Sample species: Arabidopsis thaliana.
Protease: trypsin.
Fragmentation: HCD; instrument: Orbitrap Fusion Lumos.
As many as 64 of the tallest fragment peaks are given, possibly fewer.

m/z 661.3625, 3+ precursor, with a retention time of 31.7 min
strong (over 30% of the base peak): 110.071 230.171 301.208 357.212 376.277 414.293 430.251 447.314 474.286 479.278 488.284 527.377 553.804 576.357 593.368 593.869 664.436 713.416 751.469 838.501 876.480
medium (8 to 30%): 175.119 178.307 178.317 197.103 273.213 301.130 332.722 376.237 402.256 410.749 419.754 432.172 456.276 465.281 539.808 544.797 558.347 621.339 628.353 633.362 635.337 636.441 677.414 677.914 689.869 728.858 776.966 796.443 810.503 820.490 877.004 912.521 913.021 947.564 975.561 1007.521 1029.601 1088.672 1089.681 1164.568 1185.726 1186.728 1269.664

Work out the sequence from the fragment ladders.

For precursor m/z 661.3625 and charge 3+: neutral mass 1981.066 Da.

y series (read from the C-terminus; start 19.018, water plus a proton):
y1 376.277: +357.259 = K(+229.16)
y2 447.314: +71.037 = A
y3 576.357: +129.043 = E
y4 713.416: +137.059 = H
y5 876.480: +163.064 = Y
y6 1007.521: +131.041 = M
Delta mass, final y ion to intact peptide (MH+): 974.55 = residues not identified by this step

b series, N-terminal residue first, counted from a proton (1.007):
b1 301.208: +300.201 = A with the terminal +229.16
b2 414.293: +113.085 = L/I
b3 527.377: +113.084 = L/I
b4 664.436: +137.059 = H
b5 751.469: +87.033 = S
b6 838.501: +87.032 = S
b7 975.561: +137.060 = H
b9 1269.664: +294.103 = a gap (could be F + M(+15.99), or M + Y, in either order)

The spectrum is assigned to [TMT6plex]-ALLHSSHMYHEAK[TMT6plex], calculated mass 1981.061 Da. Telling L from I takes more than these masses.

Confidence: confident, 99%
Matched peaks:
447.314 y2+
576.357 y3+
713.416 y4+
230.171 tag ion
110.071 immonium H
876.480 y5+
527.377 b3+
488.284 b7++
376.277 y1+
664.436 b4+
838.501 b6+
479.278 b7-H2O++
751.469 b5+
301.208 b1+
357.212 y4++
414.293 b2+
553.804 b8++
820.490 b6-H2O+
1007.521 y6+
635.337 b9++
376.237 b5++
410.749 b6-H2O++
975.561 b7+
419.754 b6++
301.130 YH internal
636.441 a4+
332.722 b4++
273.213 a1+
947.564 a7+
558.347 y3-H2O+
544.797 b8-H2O++
432.172 HMY internal
1269.664 b9+
810.503 a6+
Probable second peptide in the scan: [TMT6plex]-AEPTPAPPK[TMT6plex]EEK[TMT6plex], charge 3, m/z 661.06; its peaks: b2+ 430.251, b4+ 628.353, b6+ 796.443, y5+ 1088.672, y6+ 1185.726